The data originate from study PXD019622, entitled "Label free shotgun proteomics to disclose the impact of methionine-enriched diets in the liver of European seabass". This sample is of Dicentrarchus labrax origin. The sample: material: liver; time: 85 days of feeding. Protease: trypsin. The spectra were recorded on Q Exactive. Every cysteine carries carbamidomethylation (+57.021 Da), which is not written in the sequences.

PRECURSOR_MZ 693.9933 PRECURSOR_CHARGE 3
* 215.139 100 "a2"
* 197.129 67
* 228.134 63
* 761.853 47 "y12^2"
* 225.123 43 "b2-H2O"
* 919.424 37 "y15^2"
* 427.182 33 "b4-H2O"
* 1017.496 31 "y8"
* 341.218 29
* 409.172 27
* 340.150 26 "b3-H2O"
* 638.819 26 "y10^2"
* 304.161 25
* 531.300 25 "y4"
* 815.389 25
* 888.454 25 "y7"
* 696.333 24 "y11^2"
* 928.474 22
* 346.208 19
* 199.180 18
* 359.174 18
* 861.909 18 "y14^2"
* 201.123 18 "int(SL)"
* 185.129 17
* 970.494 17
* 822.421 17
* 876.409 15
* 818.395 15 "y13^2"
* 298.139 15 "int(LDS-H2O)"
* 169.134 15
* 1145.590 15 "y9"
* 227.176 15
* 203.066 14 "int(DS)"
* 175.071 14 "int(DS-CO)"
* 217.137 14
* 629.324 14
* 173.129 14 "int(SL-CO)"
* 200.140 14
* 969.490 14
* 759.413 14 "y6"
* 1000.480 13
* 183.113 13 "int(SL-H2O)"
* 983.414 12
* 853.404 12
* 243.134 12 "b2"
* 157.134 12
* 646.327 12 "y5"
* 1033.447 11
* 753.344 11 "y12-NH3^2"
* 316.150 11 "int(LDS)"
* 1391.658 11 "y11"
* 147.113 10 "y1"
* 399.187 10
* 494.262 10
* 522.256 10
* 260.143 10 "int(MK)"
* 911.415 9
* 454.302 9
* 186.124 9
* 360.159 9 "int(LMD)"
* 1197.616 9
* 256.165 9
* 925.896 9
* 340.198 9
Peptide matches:
#1 ELDSLMDMKEELDRNNK, 0.99
Precursor error: -1.5 ppm; Share of listed intensity explained: 51%; Backbone bonds with an ion: 13 of 16; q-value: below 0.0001; Residues the ladder does not order: E1-L2, R14-N16